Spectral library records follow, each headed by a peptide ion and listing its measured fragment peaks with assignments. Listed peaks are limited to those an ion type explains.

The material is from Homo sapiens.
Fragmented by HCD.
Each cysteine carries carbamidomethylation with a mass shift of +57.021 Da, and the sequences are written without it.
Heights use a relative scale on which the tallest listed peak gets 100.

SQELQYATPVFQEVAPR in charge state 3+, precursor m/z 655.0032
120.081	31	immonium F
136.076	23	immonium Y
169.134	36	int. PV-CO
175.119	12	y1
197.129	24	int. PV
199.072	7	b2-NH3
216.098	35	b2
242.150	9	int. LQ
255.145	14	y2-NH3
258.109	3	int. QE
264.134	3	int. QY-CO
272.172	27	y2
276.135	14	int. FQ
292.128	4	int. QY
298.177	7	int. TPV
326.181	4	y3-NH3
328.114	3	b3-NH3
336.155	8	int. YAT
341.187	8	y6-H2O^2+
343.209	32	y3
345.139	28	b3
353.181	11	int. QEL-H2O
371.194	13	int. QEL
405.177	8	int. FQE
415.215	3	y7-NH3^2+
442.278	52	y4
458.225	12	b4
472.257	7	int. PVFQ
521.787	33	y9^2+
563.309	3	y10-H2O^2+
571.321	60	y5
586.284	18	b5
601.298	6	int. PVFQE
681.372	3	y6-H2O
682.353	9	y6-NH3
699.380	52	y6
749.352	14	b6
846.446	100	y7
903.426	15	b8-H2O
921.431	10	b8
945.519	23	y8
1042.569	78	y9
1143.623	11	y10
Posterior probability: 0.99

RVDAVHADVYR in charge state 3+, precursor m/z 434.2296
120.081	21	b2-NH3^2+
136.076	15	immonium Y
157.108	5	y1-H2O
158.093	7	y1-NH3
159.077	3	int. DA-CO
175.119	35	y1
181.108	5	int. HA-CO
187.071	3	int. DA
187.108	3	int. VD-CO
209.103	8	int. HA
215.103	3	int. VD
286.140	7	int. VDA
321.156	16	y2-NH3
324.131	5	int. HAD
338.182	7	y2
339.688	16	b6^2+
354.178	5	b3-NH3
371.204	46	b3
380.690	28	y6^2+
414.246	6	a4
420.224	4	y3-NH3
423.197	3	int. DAVH
425.215	5	b4-NH3
437.250	45	y3
442.240	77	b4
513.314	57	a5
524.283	7	b5-NH3
535.252	4	y4-NH3
541.309	100	b5
552.278	42	y4
623.315	85	y5
760.374	18	y6
Posterior probability: 0.99

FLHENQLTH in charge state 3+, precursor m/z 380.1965
110.073	37	immonium H
120.082	100	immonium F
156.078	58	y1
223.158	4	int. LH-CO
233.167	7	a2
239.116	15	y2-H2O
240.633	3	y4-H2O^2+
251.152	24	int. LH
257.127	30	y2
267.111	6	int. HE
321.158	4	b5^2+
370.212	11	y3
398.224	10	b3
431.200	14	y7-NH3^2+
439.712	12	y7^2+
481.246	14	y4-NH3
487.744	11	y8-NH3^2+
494.241	3	int. LHEN
496.256	8	y8^2+
527.266	6	b4
624.281	3	b5-NH3
641.310	6	b5
724.338	7	y6-NH3
741.358	7	y6
Posterior probability: 0.99

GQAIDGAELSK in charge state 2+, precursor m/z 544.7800
129.066	24	int. GA
129.103	32	y1-H2O
130.087	6	y1-NH3
147.113	7	y1
158.092	4	a2
169.061	56	b2-NH3
173.056	4	int. DG
186.088	100	b2
201.087	3	int. AE
201.123	5	int. LS
229.118	4	int. ID
234.145	7	y2
240.098	9	b3-NH3
244.093	6	int. DGA
257.125	60	b3
347.228	17	y3
373.135	6	int. DGAE
476.270	4	y4
604.331	50	y6
719.357	51	y7
832.444	20	y8
903.483	41	y9
Posterior probability: 0.90